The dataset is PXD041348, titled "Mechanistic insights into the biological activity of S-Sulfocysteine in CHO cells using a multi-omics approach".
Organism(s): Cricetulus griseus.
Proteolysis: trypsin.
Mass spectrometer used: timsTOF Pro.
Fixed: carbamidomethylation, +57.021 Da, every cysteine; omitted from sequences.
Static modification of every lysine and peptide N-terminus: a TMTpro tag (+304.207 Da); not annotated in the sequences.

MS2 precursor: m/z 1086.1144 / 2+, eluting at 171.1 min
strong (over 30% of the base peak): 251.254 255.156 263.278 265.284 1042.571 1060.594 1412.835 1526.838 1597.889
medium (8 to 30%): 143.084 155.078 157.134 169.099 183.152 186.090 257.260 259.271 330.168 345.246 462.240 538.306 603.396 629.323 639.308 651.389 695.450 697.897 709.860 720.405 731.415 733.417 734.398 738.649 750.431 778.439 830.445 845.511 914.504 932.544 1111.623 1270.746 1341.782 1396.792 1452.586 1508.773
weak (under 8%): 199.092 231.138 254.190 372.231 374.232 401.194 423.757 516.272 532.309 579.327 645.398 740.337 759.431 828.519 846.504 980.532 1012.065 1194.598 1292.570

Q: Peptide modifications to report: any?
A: No.

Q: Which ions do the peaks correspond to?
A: int. AA = 143.084 | int. AGG = 186.090 | int. ELS = 330.168 | y3 = 374.232 | y6 = 645.398 | y8 = 759.431 | b5 = 845.511 | b6 = 932.544 | b7 = 1060.594 | y12 = 1111.623 | b9 = 1270.746 | b10 = 1341.782 | b11 = 1412.835 | b13 = 1526.838 | b14 = 1597.889

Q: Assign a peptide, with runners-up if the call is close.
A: VQAELSQPLAAGGAISELL 0.99

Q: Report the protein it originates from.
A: Retinoblastoma-binding protein 5 (Rbbp5, G3HAX2), residues 520 to 538.

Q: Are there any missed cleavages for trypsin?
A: None.